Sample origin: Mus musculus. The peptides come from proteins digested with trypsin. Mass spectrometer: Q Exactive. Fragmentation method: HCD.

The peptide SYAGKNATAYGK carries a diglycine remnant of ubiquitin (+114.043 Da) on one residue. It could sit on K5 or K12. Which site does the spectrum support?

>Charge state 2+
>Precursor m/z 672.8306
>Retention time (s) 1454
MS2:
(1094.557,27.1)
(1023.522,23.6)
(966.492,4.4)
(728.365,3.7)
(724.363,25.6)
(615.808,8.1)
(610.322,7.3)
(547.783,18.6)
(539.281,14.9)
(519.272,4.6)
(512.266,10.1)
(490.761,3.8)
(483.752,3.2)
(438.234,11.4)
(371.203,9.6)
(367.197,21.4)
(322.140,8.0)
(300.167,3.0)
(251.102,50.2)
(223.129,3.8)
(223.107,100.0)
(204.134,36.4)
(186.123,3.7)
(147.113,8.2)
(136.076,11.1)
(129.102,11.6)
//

The peptide is SYAGK(+114.04)NATAYGK, with the modification on K5. It is K5, and not K12, that fits y2 at 204.134, y3 at 367.197 and y5 at 539.281.

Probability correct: 99%
Fragment assignments:
a2 223.107
b2 251.102
y2 204.134
y10 1094.557
y7 724.363
y9 1023.522
y3 367.197
y10²⁺ 547.783
y5 539.281
y1-H2O 129.102
y4 438.234
Imm-Y 136.076
y9²⁺ 512.266
int. AGK(+114.04) 371.203
y1 147.113
b3 322.140
y6 610.322
y8 966.492
y2-H2O 186.123
y8²⁺ 483.752
int. GK(+114.04) 300.167